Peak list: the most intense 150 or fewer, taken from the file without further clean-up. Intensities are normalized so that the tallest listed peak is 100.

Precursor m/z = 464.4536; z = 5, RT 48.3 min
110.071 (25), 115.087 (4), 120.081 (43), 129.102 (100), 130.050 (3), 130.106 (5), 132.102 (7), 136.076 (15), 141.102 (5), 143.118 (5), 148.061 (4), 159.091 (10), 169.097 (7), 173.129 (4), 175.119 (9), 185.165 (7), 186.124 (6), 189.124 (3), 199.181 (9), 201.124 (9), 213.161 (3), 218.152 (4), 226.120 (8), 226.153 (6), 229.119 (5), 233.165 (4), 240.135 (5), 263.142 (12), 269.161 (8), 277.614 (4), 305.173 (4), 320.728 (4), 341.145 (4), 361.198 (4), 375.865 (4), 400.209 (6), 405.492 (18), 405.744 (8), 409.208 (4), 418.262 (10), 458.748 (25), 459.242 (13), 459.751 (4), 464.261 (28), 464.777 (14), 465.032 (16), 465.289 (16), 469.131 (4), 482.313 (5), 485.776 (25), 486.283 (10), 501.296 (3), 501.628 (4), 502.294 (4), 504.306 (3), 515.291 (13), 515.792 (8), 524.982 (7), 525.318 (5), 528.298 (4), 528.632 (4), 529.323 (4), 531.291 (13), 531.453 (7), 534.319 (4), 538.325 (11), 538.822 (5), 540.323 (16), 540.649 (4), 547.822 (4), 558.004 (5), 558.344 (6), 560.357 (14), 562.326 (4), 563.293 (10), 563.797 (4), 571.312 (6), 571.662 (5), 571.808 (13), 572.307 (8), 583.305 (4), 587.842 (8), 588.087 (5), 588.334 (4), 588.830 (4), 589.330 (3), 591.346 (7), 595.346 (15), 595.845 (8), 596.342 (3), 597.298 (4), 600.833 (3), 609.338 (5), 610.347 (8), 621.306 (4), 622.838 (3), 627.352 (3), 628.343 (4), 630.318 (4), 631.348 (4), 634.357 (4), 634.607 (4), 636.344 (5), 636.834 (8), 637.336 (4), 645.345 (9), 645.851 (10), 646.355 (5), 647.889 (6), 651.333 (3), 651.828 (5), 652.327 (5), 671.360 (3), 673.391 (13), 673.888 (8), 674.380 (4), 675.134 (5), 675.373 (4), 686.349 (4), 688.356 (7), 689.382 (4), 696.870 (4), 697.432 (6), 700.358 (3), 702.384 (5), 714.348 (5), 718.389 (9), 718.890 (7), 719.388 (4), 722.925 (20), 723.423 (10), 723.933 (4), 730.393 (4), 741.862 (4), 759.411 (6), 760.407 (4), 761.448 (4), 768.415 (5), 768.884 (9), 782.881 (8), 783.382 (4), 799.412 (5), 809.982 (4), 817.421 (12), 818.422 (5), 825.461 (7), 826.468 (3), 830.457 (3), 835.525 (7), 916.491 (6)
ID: KPKISKESEDFIVEQYKHL
Est. probability: 90%
Alternatives: none
Theoretical neutral mass: 2317.2318 Da; Backbone bonds with an ion: 7 of 18; Taxon: Homo sapiens; Residues the ladder does not order: K1-P2, K3-D10, E14-K17
Annotated peaks: Imm-H = 110.07 | Imm-F = 120.08 | y1 = 132.10 | Imm-Y = 136.08 | b2 = 226.15 | y2 = 269.16 | y6-H2O^2 = 400.21 | y7^2 = 458.75 | y8^2 = 515.29 | y8^2 M+1 = 515.79 | b10-NH3^2 = 563.29 | b10-NH3^2 M+1 = 563.80 | b10^2 = 571.81 | b10^2 M+1 = 572.31 | b11-NH3^2 = 636.83 | b11-NH3^2 M+1 = 637.34 | b11^2 = 645.35 | b11^2 M+1 = 645.85 | b11^2 M+2 = 646.36 | y6-H2O = 799.41 | y6 = 817.42 | y6 M+1 = 818.42 | y7 = 916.49

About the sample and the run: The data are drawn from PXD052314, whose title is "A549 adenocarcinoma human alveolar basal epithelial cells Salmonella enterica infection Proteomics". Species listed for the study: Escherichia coli and Homo sapiens. Recorded for this sample: strain: A549; material: cells. The peptides under study were measured in the absence of a protease digestion step. Acquisition: HCD on Orbitrap Exploris 480.